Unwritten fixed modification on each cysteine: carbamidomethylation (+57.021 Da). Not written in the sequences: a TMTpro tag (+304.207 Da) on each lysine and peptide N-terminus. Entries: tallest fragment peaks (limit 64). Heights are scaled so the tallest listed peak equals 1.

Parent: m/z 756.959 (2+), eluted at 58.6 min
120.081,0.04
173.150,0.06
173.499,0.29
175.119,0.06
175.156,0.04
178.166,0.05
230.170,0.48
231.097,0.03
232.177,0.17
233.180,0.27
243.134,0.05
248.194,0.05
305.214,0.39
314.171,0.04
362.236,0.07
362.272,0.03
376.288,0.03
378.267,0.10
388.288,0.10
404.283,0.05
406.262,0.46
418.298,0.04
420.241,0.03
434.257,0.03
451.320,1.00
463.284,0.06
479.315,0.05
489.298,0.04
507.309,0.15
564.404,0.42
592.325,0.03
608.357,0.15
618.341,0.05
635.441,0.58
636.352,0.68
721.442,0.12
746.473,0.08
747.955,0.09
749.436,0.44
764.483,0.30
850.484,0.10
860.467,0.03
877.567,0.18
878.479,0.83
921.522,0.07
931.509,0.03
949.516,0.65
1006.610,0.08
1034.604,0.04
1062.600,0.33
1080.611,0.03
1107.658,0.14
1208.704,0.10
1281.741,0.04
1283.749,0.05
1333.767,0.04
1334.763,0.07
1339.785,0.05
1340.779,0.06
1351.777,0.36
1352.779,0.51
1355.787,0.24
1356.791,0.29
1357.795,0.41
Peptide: TTELEALK
ID confidence: 0.99
Mods: only the fixed ones | Chemical formula: C55[13C]14H119N11[15N]4O21 | Theoretical neutral mass: 1511.9056 Da | Bond coverage: 7 of 7 | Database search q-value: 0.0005 | Source protein: Neurofilament heavy polypeptide (Nefh, P16884) | Species: Rattus norvegicus | Neutral mass: 1511.903 Da
Annotation: 451.320 (y1) | 564.404 (y2) | 635.441 (y3) | 764.483 (y4) | 877.567 (y5) | 1006.610 (y6) | 1107.658 (y7) | 406.262 (b1) | 507.309 (b2) | 636.352 (b3) | 749.436 (b4) | 878.479 (b5) | 949.516 (b6) | 1062.600 (b7) | 746.473 (y4-H2O) | 489.298 (b2-H2O) | 618.341 (b3-H2O) | 860.467 (b5-H2O) | 931.509 (b6-H2O) | 378.267 (a1) | 479.315 (a2) | 608.357 (a3) | 721.442 (a4) | 850.484 (a5) | 921.522 (a6) | 1034.604 (a7) | 747.955 (prec-H2O²⁺) | 231.097 (int(TE)) | 243.134 (int(EL)) | 314.171 (int(LEA)) | 305.214 (cleaved tag)

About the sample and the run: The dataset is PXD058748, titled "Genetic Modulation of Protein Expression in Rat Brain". The sample originates from Rattus norvegicus. Sample details: material: whole brain. Enzymatic digestion was performed using trypsin. Instrument and fragmentation method: Orbitrap Fusion, HCD.